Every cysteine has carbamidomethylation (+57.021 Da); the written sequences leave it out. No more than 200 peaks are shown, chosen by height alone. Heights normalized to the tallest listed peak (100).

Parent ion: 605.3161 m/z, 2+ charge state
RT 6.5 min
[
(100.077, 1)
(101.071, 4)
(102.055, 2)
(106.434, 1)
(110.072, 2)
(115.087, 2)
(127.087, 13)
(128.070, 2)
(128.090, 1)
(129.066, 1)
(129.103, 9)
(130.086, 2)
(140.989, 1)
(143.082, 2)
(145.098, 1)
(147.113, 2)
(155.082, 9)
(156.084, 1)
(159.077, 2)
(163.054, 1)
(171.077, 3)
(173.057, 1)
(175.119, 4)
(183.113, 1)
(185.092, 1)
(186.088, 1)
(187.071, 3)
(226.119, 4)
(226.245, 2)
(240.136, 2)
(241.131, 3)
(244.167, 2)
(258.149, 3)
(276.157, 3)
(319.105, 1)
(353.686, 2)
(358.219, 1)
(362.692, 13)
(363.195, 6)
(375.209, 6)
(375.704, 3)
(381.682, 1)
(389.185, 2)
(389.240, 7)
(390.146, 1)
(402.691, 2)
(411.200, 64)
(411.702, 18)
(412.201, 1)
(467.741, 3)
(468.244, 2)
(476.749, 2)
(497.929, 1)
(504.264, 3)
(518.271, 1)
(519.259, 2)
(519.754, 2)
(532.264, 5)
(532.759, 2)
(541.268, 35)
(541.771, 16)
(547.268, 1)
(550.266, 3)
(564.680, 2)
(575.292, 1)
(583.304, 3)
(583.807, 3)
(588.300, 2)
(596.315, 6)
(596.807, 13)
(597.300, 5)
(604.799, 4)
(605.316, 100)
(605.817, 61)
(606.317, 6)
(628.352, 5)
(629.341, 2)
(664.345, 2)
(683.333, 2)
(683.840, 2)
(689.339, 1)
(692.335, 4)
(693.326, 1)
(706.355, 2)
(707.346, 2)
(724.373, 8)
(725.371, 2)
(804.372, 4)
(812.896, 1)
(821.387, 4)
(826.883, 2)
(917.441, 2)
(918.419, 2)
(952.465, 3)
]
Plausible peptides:
1. TRYERN(deam)IEK (prob. 99%)
Error: +2.2 ppm; Explained intensity: 61%; Taxon: Homo sapiens; Order not fixed by the main ion series: T1-R2, Y3-E4
Peak assignments: 605.316 -> prec^2, 411.200 -> b(6)^2, 605.817 -> prec^2 13C, 411.702 -> b(6)^2 13C, 596.807 -> prec-17^2, 129.103 -> y(1)-18, 389.240 -> y(3), 596.315 -> prec-18^2, 606.317 -> prec^2 13C2, 532.264 -> b(8)^2, 821.387 -> b(6), 804.372 -> b(6)-17, 467.741 -> b(7)^2, 241.131 -> b(2)-17, 952.465 -> y(7), 276.157 -> y(2), 258.149 -> y(2)-18, 504.264 -> y(4), 550.266 -> b(4), 147.113 -> y(1), 353.686 -> b(5)^2, 102.055 -> imm. E, 706.355 -> b(5), 917.441 -> b(7)-17, 130.086 -> y(1)-17, 402.691 -> b(6)-17^2, 468.244 -> b(7)^2 13C, 476.749 -> y(7)^2, 689.339 -> b(5)-17, 412.201 -> b(6)^2 13C2

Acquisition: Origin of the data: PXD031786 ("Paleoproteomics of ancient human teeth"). Organism of origin: Homo sapiens. Conditions of this sample: material: ancient tooth. The proteins underwent trypsin digestion. Instrument = Orbitrap Exploris 480.